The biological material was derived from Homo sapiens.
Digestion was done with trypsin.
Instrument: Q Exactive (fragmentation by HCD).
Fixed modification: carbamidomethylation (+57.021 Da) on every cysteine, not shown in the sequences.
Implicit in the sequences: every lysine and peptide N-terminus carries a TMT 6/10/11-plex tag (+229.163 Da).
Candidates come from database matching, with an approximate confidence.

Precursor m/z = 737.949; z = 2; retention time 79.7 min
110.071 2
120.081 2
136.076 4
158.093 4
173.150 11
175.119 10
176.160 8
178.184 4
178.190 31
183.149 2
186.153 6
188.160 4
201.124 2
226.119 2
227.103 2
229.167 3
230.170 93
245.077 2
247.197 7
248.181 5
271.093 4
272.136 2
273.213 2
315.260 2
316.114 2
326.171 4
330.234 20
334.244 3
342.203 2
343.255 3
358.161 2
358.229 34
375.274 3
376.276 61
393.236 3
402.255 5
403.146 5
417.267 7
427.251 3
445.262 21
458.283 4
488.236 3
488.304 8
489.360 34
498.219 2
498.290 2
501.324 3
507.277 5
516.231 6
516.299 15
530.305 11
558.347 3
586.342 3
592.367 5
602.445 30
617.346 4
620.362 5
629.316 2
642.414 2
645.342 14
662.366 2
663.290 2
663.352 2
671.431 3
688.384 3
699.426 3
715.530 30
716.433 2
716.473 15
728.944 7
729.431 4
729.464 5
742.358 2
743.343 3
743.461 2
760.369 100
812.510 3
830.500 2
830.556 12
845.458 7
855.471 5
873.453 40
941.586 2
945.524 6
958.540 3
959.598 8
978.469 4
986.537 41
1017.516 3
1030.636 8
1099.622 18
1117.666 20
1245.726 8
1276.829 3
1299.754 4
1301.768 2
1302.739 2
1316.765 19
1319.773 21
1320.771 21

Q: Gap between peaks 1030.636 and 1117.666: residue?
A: The distance between the peaks is 87.030, which fits the residue mass of serine (S), 87.032.

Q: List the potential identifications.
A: QSAEDILLK
Confidence: 99%

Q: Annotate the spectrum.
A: 230.17 [cleaved tag], 245.08 [internal-ED], 316.11 [internal-AED], 330.23 [a1], 342.20 [internal-DIL], 358.16 [internal-EDI], 358.23 [b1], 376.28 [y1], 403.15 [internal-SAED], 417.27 [a2], 427.25 [b2-H2O], 445.26 [b2], 488.30 [a3], 489.36 [y2], 498.29 [b3-H2O], 516.30 [b3], 602.45 [y3], 617.35 [a4], 645.34 [b4], 715.53 [y4], 728.94 [precursor-H2O++], 729.43 [precursor-NH3++], 742.36 [b5-H2O], 743.34 [b5-NH3], 760.37 [b5], 830.56 [y5], 845.46 [a6], 873.45 [b6], 941.59 [y6-H2O], 958.54 [a7], 959.60 [y6], 986.54 [b7], 1030.64 [y7], 1099.62 [b8], 1117.67 [y8]
Probable co-eluting peptide: LDQLLGPSCSR (2+), giving 175.12 [y1], 458.28 [b2], 586.34 [b3], 663.29 [y6], 699.43 [b4], 812.51 [b5], 1017.52 [y9]